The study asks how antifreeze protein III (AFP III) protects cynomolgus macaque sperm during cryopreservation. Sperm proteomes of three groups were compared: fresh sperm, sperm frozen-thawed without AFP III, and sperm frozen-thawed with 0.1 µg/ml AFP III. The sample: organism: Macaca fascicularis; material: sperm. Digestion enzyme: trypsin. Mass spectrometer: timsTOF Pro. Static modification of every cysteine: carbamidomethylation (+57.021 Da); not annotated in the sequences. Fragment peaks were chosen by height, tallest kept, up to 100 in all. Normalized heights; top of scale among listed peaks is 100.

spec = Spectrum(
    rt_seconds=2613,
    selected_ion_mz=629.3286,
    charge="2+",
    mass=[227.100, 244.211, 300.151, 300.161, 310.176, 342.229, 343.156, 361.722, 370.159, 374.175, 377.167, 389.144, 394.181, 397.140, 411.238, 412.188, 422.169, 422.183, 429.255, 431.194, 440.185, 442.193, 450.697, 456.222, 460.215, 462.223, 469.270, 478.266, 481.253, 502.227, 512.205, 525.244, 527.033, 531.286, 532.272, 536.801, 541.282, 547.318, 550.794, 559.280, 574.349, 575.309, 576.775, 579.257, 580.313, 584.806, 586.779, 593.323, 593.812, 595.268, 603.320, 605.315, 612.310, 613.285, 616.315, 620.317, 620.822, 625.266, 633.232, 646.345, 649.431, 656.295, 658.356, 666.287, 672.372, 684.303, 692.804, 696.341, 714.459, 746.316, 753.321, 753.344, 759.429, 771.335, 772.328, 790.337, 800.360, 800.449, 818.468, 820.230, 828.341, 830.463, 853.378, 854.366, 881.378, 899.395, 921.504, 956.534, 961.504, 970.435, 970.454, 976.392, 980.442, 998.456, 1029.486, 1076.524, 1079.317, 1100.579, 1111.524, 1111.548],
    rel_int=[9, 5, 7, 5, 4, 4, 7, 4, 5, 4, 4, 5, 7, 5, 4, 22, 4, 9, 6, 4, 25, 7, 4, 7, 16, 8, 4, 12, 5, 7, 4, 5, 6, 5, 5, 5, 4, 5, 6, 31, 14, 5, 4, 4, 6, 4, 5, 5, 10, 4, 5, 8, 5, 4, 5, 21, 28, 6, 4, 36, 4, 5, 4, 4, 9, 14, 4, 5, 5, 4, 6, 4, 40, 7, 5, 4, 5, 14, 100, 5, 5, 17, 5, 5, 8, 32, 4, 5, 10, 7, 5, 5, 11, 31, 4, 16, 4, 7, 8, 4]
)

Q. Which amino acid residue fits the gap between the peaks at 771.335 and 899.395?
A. Gap: 128.060 | Match: glutamine (Q) | Residue mass: 128.059

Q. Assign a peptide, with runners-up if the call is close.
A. ASGSHPFSQVLK
Match confidence: confident
Close rivals: -

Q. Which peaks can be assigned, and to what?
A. 574.349 y5, 818.468 y7, 478.266 y8++, 593.812 y11++, 440.185 b5, 684.303 b7, 771.335 b8, 899.395 b9, 998.456 b10, 1111.548 b11, 342.229 y3-NH3, 800.449 y7-H2O, 469.270 y8-H2O++, 541.282 y10-H2O++, 584.806 y11-H2O++, 422.183 b5-H2O, 666.287 b7-H2O, 753.321 b8-H2O, 377.167 b8-H2O++, 881.378 b9-H2O, 980.442 b10-H2O, 412.188 a5, 620.317 parent-H2O++, 620.822 parent-NH3++, 460.215 PFSQ internal, 559.280 PFSQV internal